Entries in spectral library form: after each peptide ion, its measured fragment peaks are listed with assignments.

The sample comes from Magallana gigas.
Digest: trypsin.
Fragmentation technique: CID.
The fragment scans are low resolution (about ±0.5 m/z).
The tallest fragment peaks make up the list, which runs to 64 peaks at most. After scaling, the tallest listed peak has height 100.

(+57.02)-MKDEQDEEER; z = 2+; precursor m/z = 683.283
(272.18,7)
(274.21,2)
(304.20,12) [y2]
(317.22,12) [b2]
(401.19,2)
(432.23,7) [b3]
(433.25,8) [y3]
(501.29,3)
(502.26,2)
(532.59,4)
(533.28,2)
(535.54,2)
(544.26,4)
(561.23,5) [b4]
(562.22,25) [y4]
(563.19,5) [y4 iso1]
(580.49,3)
(589.38,32) [y9²⁺]
(594.41,8)
(602.84,3)
(629.39,2)
(637.37,3)
(639.28,2)
(643.60,2)
(646.34,2)
(648.40,2)
(651.91,4)
(654.22,2)
(655.52,3)
(657.44,2)
(658.50,4)
(659.44,5)
(660.85,25)
(664.36,7)
(665.38,12)
(666.34,6)
(671.23,2) [b5-H2O]
(672.13,4)
(673.54,9)
(674.49,32) [prec-H2O²⁺]
(675.29,5)
(677.25,6) [y5]
(787.32,4)
(788.26,3)
(804.29,14) [b6]
(805.32,18) [y6]
(806.31,4) [y6 iso1]
(874.22,2)
(916.34,3)
(933.29,3) [b7]
(934.31,22) [y7]
(935.32,7) [y7 iso1]
(1031.33,2) [y8-H2O]
(1032.29,3) [y8-NH3]
(1049.34,100) [y8]
(1050.30,40) [y8 iso1]
(1051.19,2)
(1062.31,9) [b8]
(1063.33,4) [b8 iso1]
(1177.43,4) [y9]
(1178.43,2) [y9 iso1]
(1187.47,2)
(1191.24,4)
(1192.35,2)
Match confidence: 90%

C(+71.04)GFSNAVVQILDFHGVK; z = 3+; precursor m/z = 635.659
(221.22,4)
(243.15,4)
(249.19,4)
(376.33,7)
(379.26,5) [b3]
(387.16,5)
(435.27,11)
(505.25,27)
(519.45,18)
(522.63,6)
(524.26,6)
(528.89,5) [y9²⁺]
(534.25,6)
(548.30,11)
(552.26,13) [a5]
(553.44,5)
(563.46,4)
(572.61,4)
(576.29,5)
(578.54,8) [y10²⁺]
(579.44,4)
(600.54,8)
(617.51,6)
(618.42,14)
(619.34,16) [y11-NH3²⁺ or y11-H2O²⁺]
(624.36,6)
(627.16,38)
(627.97,21)
(651.15,5)
(702.43,12) [y6]
(703.38,5) [y6 iso1]
(706.54,4)
(713.53,4)
(720.49,59) [y13²⁺]
(721.55,36)
(724.48,4)
(750.32,7) [b7]
(758.91,5)
(759.87,4)
(764.06,20) [y14²⁺]
(765.22,100)
(770.19,6)
(805.73,4)
(813.67,4)
(815.47,11) [y7]
(816.46,7) [y7 iso1]
(830.71,4)
(833.52,7)
(837.65,18) [y15²⁺]
(838.59,8)
(849.14,6)
(850.24,4)
(853.25,5)
(858.44,4)
(866.21,9) [y16²⁺]
(890.48,14)
(891.56,5)
(893.21,80)
(894.10,31)
(899.60,5)
(928.47,6) [y8]
(977.42,5) [b9]
(1037.52,11)
(1038.53,5)
Match confidence: 90%